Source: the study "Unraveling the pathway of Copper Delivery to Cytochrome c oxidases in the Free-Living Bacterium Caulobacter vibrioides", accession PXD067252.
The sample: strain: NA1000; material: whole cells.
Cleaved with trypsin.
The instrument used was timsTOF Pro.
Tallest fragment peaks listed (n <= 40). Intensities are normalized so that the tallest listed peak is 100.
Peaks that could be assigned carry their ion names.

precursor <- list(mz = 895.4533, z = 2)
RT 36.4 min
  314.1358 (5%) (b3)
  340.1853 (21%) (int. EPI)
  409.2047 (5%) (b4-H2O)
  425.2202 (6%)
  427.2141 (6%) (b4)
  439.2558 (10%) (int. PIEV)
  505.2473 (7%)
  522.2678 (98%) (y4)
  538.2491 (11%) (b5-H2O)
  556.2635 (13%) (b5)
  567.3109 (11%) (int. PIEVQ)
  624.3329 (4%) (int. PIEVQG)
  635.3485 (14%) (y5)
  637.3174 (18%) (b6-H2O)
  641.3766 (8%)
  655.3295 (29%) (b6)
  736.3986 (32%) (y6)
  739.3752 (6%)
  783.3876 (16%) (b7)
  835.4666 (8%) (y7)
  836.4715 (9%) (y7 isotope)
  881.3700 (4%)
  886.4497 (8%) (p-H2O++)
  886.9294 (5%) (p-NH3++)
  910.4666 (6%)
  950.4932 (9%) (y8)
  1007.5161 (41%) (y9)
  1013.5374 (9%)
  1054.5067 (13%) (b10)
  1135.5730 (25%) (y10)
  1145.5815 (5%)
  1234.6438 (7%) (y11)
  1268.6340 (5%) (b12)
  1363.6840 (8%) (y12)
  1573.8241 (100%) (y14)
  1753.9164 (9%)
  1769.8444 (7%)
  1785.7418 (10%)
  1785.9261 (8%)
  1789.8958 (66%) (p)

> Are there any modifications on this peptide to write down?
No modification to report.

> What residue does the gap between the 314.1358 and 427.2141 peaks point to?
The match is leucine or isoleucine (L/I): gap 113.0783, residue mass 113.0841.

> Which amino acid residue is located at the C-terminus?
Arginine, i.e. R.

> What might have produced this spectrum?
SEPIEVQGDVTLPSYR (very strong)

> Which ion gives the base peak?
The ion y14 accounts for m/z 1573.8241: the last 14 residues (PIEVQGDVTLPSYR), charge 1+.